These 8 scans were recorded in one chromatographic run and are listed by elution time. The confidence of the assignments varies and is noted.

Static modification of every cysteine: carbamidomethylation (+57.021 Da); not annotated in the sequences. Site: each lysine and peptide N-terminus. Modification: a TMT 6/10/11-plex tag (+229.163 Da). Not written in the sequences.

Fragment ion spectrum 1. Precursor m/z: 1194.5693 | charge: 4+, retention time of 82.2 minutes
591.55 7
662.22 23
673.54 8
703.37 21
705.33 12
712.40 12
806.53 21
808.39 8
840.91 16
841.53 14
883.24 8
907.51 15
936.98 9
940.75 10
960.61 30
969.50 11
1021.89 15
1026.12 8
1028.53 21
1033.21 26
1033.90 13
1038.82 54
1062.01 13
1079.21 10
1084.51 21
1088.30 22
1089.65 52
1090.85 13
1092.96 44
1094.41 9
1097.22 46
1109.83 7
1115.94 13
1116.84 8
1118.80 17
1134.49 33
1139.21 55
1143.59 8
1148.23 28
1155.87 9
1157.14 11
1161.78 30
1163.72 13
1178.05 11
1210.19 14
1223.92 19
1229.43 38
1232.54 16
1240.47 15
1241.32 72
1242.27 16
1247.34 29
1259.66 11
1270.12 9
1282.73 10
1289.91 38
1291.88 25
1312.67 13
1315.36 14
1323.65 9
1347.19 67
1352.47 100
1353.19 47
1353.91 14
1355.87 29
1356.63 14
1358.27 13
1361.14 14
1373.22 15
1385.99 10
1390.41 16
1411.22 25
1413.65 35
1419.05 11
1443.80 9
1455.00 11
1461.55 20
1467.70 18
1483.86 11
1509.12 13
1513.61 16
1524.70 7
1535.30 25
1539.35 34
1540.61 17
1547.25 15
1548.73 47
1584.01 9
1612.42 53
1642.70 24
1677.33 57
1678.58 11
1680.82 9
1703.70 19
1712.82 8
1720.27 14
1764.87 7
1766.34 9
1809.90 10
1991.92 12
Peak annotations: 591.55: y4, 806.53: y6, 907.51: y7, 1712.82: y14, 1157.14: y17²⁺, 1241.32: y19²⁺, 1291.88: y20²⁺, 1355.87: y21²⁺, 1483.86: y23²⁺, 1612.42: y25²⁺, 1229.43: y29³⁺, 1358.27: y32³⁺, 703.37: b4, 960.61: b6, 1089.65: b7, 1323.65: b9, 662.22: b9²⁺, 1680.82: b12, 840.91: b12²⁺, 1033.21: b15²⁺, 1097.22: b16²⁺, 1353.19: b21²⁺, 1289.91: b29³⁺, 1090.85: b7 iso1
Candidate peptides:
1. MQVDQEEPHVEEQQQQTPAENKAESEEMETSQAGSK via the M+1 peak - 0.65
2. MQVDQEEPHVEEQ(+0.98)QQQTPAENKAESEEMETSQAGSK - 0.10
3. MQVDQEEPHVEEQQ(+0.98)QQTPAENKAESEEMETSQAGSK - 0.05

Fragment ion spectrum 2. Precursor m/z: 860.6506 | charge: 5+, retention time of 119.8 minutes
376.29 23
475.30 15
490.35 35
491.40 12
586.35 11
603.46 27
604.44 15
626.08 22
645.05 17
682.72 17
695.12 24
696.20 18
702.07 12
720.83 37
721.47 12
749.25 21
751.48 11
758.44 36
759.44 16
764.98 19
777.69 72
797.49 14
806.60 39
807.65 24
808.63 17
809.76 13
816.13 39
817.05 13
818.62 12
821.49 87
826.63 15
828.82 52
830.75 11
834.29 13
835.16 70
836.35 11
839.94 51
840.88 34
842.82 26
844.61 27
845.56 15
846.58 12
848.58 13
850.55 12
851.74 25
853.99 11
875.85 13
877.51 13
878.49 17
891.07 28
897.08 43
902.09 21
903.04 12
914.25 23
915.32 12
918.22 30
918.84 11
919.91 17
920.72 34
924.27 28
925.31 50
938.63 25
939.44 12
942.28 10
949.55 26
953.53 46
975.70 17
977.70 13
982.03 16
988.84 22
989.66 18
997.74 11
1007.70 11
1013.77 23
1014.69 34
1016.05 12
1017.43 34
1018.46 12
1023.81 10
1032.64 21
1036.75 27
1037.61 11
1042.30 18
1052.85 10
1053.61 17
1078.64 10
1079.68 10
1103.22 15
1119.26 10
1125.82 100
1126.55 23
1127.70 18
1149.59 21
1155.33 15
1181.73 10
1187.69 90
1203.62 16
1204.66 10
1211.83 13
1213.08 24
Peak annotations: 376.29: y1, 490.35: y2, 603.46: y3, 925.31: y6, 806.60: y13²⁺, 835.16: y14²⁺, 938.63: b14²⁺, 720.83: b18³⁺, 777.69: b20³⁺, 897.08: b24³⁺, 1125.82: b31³⁺, 821.49: b12²⁺ or b21³⁺, 491.40: y2 iso1
Candidate peptides:
1. GDFFPPERPQQLPHGLGGIGMGLGPGGQPIDANHLNK with a sodium ion in place of a proton (+21.982 Da) (unlocalised) - 0.90
From protein: Heterogeneous nuclear ribonucleoprotein M (HNRNPM, P52272)
Residues: 286-322

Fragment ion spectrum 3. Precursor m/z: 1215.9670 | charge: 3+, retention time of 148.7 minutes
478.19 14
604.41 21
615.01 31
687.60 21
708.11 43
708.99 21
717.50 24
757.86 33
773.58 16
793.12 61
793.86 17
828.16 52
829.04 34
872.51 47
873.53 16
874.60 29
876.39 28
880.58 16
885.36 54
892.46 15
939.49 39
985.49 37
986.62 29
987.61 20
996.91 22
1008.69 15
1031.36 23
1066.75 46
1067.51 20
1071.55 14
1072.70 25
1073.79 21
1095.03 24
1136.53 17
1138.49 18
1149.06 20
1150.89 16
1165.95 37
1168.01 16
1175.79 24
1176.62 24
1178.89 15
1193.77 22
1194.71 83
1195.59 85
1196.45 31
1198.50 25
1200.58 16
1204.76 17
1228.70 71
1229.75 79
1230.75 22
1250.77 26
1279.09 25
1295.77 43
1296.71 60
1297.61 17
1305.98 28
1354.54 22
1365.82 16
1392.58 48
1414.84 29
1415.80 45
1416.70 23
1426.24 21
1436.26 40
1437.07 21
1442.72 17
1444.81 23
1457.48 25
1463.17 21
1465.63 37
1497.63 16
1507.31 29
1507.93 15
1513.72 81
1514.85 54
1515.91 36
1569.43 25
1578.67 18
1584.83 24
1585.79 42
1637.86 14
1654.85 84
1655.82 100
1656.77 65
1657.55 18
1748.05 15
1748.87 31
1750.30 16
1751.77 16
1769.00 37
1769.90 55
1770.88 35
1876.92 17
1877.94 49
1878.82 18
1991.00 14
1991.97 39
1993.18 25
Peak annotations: 604.41: y3, 717.50: y4, 880.58: y5, 1008.69: y6, 1194.71: y8, 1295.77: y9, 1442.72: y10, 1654.85: y12, 828.16: y12²⁺, 1769.00: y13, 1031.36: y15²⁺, 1066.75: y16²⁺, 773.58: b5, 872.51: b6, 985.49: b7, 1072.70: b8, 1228.70: b10, 1414.84: b11, 1513.72: b12, 1748.05: b14, 874.60: b14²⁺, 1876.92: b15, 939.49: b15²⁺, 1991.00: b16, 1175.79: b19²⁺, 1176.62: y8-H2O, 1637.86: y12-NH3, 1584.83: b13 or y26-H2O²⁺, 873.53: b6 iso1, 986.62: b7 iso1, 1073.79: b8 iso1, 1514.85: b12 iso1, 1655.82: y12 iso1
Candidate peptides:
1. TQSINVLSGVWVAYENPDFTGEQYILDK via the M+1 peak - 0.90
2. TQSINVLSGVWVAYEN(+0.98)PDFTGEQYILDK - 0.10
Matched intensity: 38%
From protein: Beta/gamma crystallin domain-containing protein 1 (CRYBG1, Q9Y4K1)
Residues: 1762-1789

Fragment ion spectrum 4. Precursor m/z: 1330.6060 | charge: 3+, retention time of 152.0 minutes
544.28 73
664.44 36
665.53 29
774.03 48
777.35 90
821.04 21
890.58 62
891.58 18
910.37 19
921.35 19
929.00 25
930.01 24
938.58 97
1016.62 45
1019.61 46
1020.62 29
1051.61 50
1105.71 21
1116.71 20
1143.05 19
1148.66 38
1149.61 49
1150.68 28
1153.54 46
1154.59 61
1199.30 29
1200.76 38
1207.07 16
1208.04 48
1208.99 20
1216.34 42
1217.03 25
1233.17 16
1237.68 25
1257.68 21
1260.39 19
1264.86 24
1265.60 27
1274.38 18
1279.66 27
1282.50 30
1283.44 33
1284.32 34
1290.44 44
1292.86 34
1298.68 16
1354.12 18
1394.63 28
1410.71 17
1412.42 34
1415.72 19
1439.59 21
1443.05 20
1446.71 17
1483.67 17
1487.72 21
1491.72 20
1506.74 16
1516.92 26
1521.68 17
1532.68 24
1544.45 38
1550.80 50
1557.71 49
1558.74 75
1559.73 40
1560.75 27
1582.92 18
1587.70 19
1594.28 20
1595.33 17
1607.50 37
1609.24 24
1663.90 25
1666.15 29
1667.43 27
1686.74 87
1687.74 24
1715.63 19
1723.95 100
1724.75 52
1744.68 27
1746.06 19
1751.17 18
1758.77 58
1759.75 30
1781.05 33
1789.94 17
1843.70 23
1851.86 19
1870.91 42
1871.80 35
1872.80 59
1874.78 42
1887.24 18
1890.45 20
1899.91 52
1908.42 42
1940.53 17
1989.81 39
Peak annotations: 544.28: y4, 1016.62: y8, 1153.54: y9, 1282.50: y10, 1410.71: y11, 1874.78: y15, 1989.81: y16, 1216.34: y20²⁺, 1744.68: y28²⁺, 777.35: b5, 890.58: b6, 1019.61: b7, 1148.66: b8, 1279.66: b9, 1557.71: b11, 1686.74: b12, 1870.91: b14, 1354.12: b21²⁺, 929.00: y15-H2O²⁺, 1207.07: y20-H2O²⁺, 891.58: b6 iso1, 1020.62: b7 iso1, 1687.74: b12 iso1, 1871.80: b14 iso1
Candidate peptides:
1. AEAYLIEEMYDEAIQDYETAQEHNENDQQIR via the M+2 peak - 0.85
2. AEAYLIEEMYDEAIQ(+0.98)DYETAQEHNENDQQIR via the M+1 peak - 0.10
Matched intensity: 29%
From protein: DnaJ homolog subfamily C member 3 (DNAJC3, Q13217)
Residues: 347-377

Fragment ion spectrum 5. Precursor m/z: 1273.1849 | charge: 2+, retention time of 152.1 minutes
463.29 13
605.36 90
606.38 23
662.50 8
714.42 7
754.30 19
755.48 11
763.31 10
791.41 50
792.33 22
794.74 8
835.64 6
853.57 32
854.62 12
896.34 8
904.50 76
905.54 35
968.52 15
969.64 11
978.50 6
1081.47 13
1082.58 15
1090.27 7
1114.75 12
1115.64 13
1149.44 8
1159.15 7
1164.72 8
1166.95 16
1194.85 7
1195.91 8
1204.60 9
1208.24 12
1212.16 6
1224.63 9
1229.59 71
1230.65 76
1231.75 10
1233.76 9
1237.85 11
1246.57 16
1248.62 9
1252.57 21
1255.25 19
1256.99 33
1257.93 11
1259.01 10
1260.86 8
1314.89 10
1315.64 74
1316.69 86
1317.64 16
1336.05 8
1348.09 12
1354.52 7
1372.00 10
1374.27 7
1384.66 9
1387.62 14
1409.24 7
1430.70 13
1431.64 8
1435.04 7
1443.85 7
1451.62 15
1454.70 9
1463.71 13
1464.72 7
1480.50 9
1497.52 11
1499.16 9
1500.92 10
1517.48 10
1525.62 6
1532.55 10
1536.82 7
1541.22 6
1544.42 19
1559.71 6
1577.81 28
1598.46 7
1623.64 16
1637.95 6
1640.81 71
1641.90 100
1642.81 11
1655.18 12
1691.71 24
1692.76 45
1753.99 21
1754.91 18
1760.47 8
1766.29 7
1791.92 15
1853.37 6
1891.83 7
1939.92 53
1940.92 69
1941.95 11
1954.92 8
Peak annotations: 463.29: y2, 754.30: y4, 853.57: y5, 968.52: y6, 1081.47: y7, 1315.64: y9, 1430.70: y10, 1640.81: y12, 1753.99: y13, 1939.92: y15, 605.36: b3, 791.41: b5, 904.50: b6, 1229.59: b9, 1316.69: b10, 1463.71: b11, 1691.71: b13, 763.31: a5 or y11-H2O²⁺, 606.38: b3 iso1, 755.48: y4 iso1, 792.33: b5 iso1, 854.62: y5 iso1, 905.54: b6 iso1, 969.64: y6 iso1, 1317.64: b10 iso1, 1431.64: y10 iso1, 1464.72: b11 iso1, 1754.91: y13 iso1, 1940.92: y15 iso1
Candidate peptides:
1. FLDGELPLDSFIDVYQSK via the M+1 peak - 0.99
Matched intensity: 51%
From protein: Vacuolar protein sorting-associated protein 37B (VPS37B, Q9H9H4)
Residues: 128-145

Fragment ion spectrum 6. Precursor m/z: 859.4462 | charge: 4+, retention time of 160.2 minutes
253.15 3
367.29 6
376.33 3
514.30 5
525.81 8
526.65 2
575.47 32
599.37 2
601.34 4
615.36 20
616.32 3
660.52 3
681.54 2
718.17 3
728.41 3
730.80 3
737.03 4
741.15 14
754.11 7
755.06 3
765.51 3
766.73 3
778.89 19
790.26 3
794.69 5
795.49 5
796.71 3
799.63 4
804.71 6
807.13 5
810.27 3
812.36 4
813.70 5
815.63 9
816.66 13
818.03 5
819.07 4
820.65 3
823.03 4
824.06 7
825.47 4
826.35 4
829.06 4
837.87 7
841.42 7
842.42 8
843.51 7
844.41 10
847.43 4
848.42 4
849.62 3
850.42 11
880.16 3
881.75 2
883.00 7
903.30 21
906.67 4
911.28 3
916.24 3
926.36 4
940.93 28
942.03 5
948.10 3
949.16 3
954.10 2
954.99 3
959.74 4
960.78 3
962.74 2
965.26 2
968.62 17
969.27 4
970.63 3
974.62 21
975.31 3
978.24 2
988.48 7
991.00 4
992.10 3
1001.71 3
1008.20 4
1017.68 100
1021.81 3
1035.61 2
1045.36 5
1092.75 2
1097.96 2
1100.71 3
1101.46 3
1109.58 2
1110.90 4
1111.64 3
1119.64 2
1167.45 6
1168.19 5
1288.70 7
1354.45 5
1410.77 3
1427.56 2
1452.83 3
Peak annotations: 253.15: y2, 367.29: y3, 514.30: y4, 615.36: y5, 988.48: y8, 1101.46: y9, 525.81: b8²⁺, 575.47: b9²⁺, 616.32: y5 iso1
Candidate peptides:
1. GPRPVQSVVPEMEESGAQLLLEMLTFNPH - 0.99
Matched intensity: 13%
From protein: Cyclin-dependent kinase 4 (CDK4, P11802)
Residues: 253-281
Specificity: one end was not made by the enzyme

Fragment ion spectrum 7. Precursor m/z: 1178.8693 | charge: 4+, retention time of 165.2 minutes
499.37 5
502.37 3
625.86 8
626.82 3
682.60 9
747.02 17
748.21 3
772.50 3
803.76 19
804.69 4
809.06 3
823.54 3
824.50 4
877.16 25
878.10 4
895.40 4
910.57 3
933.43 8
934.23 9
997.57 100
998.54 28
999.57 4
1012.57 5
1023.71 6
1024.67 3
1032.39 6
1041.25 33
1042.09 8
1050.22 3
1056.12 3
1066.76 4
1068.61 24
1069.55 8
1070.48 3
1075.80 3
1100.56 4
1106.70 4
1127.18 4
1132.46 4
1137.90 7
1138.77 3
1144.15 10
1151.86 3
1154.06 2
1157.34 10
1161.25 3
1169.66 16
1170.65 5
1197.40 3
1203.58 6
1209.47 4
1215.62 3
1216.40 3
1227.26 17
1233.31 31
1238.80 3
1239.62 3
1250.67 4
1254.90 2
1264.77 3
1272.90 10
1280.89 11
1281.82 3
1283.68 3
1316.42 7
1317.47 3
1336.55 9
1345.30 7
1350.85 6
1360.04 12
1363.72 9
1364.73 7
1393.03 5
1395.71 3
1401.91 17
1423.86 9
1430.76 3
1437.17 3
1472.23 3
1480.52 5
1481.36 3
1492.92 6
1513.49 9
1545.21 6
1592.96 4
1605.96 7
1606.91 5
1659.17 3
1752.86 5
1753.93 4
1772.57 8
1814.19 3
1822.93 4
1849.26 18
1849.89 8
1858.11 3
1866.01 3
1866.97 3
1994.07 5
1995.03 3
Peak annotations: 502.37: y4, 772.50: y7, 997.57: y9, 1068.61: y10, 1169.66: y11, 1012.57: y19²⁺, 1360.04: y25²⁺, 910.57: b5, 1250.67: b8, 625.86: b8²⁺, 1363.72: b9, 682.60: b9²⁺, 877.16: b12²⁺, 1866.01: b13, 1994.07: b14, 1041.25: b15²⁺, 1280.89: b19²⁺, 1345.30: b20²⁺, 1401.91: b21²⁺, 1772.57: b28²⁺, 1822.93: b29²⁺, 747.02: b10²⁺ or y14-H2O²⁺, 803.76: b11²⁺ or y15-H2O²⁺, 998.54: y9 iso1, 1069.55: y10 iso1, 1170.65: y11 iso1, 1364.73: b9 iso1, 1866.97: b13 iso1, 1995.03: b14 iso1
Candidate peptides:
1. EQPYYLNLIELFLQSSYQTEIGQ(+0.98)TLDLLTAPQGNVDLVR - 0.40
2. EQPYYLNLIELFLQSSYQ(+0.98)TEIGQTLDLLTAPQGNVDLVR - 0.15
3. EQPYYLNLIELFLQSSYQTEIGQTLDLLTAPQGNVDLVR via the M+1 peak - 0.10
4. EQPYYLNLIELFLQ(+0.98)SSYQTEIGQTLDLLTAPQGNVDLVR - 0.10

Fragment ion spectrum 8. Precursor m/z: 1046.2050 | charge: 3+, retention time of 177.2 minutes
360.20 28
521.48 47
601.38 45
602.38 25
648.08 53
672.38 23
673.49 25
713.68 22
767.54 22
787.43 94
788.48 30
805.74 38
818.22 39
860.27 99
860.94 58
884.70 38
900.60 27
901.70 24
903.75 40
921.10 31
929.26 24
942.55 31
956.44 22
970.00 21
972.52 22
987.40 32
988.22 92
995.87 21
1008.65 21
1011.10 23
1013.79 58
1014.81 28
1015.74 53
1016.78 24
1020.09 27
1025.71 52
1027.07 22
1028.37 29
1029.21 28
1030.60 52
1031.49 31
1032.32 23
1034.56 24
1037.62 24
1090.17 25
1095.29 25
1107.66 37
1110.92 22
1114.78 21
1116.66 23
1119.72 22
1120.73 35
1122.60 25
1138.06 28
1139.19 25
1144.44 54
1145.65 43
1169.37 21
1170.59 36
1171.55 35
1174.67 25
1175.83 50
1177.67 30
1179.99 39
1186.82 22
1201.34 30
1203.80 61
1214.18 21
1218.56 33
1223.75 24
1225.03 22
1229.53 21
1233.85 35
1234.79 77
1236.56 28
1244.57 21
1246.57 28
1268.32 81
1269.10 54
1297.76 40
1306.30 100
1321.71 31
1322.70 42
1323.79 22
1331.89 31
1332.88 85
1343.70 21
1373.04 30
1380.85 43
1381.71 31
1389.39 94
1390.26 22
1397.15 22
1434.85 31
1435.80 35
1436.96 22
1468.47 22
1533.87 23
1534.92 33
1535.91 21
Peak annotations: 360.20: y3, 601.38: y6, 672.38: y7, 787.43: y8, 900.60: y9, 1144.44: y11, 1008.65: b7, 1107.66: b8, 1321.71: b10, 1434.85: b11, 1533.87: b12, 860.94: b14²⁺, 1175.83: b20²⁺, 1332.88: b24²⁺, 1389.39: b25²⁺, 1015.74: y20²⁺ or y10, 788.48: y8 iso1
Candidate peptides:
1. VAEFFQGVDVIVN(+0.98)ASSVEDIDAGAIGQR - 0.30
2. VAEFFQ(+0.98)GVDVIVNASSVEDIDAGAIGQR - 0.05

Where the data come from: Organism: Homo sapiens. Peptides were generated by digestion with trypsin. Instrument and fragmentation method: Orbitrap Fusion Lumos, CID. Fragment masses are of low resolution, good to about 0.5 m/z.